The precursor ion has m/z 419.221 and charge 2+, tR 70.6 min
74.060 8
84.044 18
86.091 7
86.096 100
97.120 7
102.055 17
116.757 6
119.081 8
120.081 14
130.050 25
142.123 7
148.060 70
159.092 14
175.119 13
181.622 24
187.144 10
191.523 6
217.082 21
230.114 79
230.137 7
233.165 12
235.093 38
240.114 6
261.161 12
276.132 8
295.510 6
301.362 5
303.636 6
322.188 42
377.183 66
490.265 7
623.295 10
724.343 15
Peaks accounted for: 148.060 -> y1 | 235.093 -> y2 | 230.114 -> b2 | 377.183 -> b3 | 490.265 -> b4 | 130.050 -> y1-H2O | 217.082 -> y2-H2O | 74.060 -> a1 | 233.165 -> int FI-CO | 261.161 -> int FI | 276.132 -> int QF | 84.044 -> immonium E-H2O | 86.096 -> immonium L/I | 102.055 -> immonium E | 120.081 -> immonium F
Best match: TQFIISE
Confidence in the match: confident
Mods: none
Formula: C38H60N8O13
Intensity explained: 71%
Bonds covered: 5 of 6
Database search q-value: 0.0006
Taxon: Arabidopsis thaliana
Neutral mass: 836.427 Da
Order not fixed by the main ion series: T1-Q2

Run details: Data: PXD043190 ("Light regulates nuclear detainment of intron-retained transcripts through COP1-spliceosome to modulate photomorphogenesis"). This one is from Arabidopsis thaliana. Recorded for this sample: genotype: DCS1 overexpression (YFP tag); treatment: immunoprecipitation bait DCS1 (YFP tag). Digestion protease: trypsin. Recorded with HCD fragmentation (instrument: Orbitrap Fusion).